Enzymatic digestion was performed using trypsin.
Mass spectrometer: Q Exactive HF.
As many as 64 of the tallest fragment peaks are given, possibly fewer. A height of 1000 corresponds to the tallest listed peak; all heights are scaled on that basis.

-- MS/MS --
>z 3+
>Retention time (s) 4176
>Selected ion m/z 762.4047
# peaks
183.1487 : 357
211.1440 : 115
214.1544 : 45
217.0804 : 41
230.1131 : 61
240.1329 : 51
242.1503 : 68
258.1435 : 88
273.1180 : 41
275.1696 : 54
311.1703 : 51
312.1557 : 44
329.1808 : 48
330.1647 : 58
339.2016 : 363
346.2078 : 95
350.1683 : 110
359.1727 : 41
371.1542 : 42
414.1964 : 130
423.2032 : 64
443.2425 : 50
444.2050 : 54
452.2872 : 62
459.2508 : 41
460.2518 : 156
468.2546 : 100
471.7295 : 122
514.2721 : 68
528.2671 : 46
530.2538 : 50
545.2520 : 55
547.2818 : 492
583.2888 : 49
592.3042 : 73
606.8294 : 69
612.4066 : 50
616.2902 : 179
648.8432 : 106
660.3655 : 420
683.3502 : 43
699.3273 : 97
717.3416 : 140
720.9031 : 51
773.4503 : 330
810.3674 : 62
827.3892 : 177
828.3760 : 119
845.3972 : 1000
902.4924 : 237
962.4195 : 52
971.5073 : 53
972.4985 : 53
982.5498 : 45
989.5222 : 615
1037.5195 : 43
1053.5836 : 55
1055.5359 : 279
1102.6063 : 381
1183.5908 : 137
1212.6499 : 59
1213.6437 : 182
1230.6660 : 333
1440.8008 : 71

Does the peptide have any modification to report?
None to report.

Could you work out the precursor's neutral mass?
2284.192 Da, which is the difference m/z − 1.00728 multiplied by 3.

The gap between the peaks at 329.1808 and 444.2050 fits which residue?
Between the peaks lies a gap of 115.0242, matching aspartate (D), for which the residue mass is 115.0269.

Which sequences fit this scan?
KEADTATQPIQLSELISNAQK (99%)

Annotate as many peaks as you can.
183.15 = int(PI-28), 211.14 = int(PI), 214.15 = int(IQ-28), 217.08 = int(DT), 230.11 = int(TQ), 240.13 = b2-18, 242.15 = int(IQ), 258.14 = b2, 273.12 = int(SNA), 275.17 = y2, 311.17 = b3-18, 312.16 = b3-17, 329.18 = b3, 330.16 = int(LSE), 339.20 = int(QPI), 346.21 = y3, 350.17 = b7-18^2, 359.17 = b7^2, 414.20 = b8-18^2, 423.20 = b8^2, 444.21 = b4, 452.29 = int(PIQL), 460.25 = y4, 471.73 = b9^2, 528.27 = b10^2, 530.25 = y5-17, 545.25 = b5, 547.28 = y5, 583.29 = b11-18^2, 592.30 = b11^2, 606.83 = y11-18^2, 616.29 = b6, 648.84 = b12^2, 660.37 = y6, 683.35 = b13-18^2, 699.33 = b7-18, 717.34 = b7, 720.90 = y13^2, 773.45 = y7, 827.39 = b8-18, 828.38 = b8-17, 845.40 = b8, 902.49 = y8, 971.51 = y9-18, 972.50 = y9-17, 989.52 = y9, 1037.52 = b10-18, 1055.54 = b10, 1102.61 = y10, 1183.59 = b11, 1212.65 = y11-18, 1213.64 = y11-17, 1230.67 = y11, 1440.80 = y13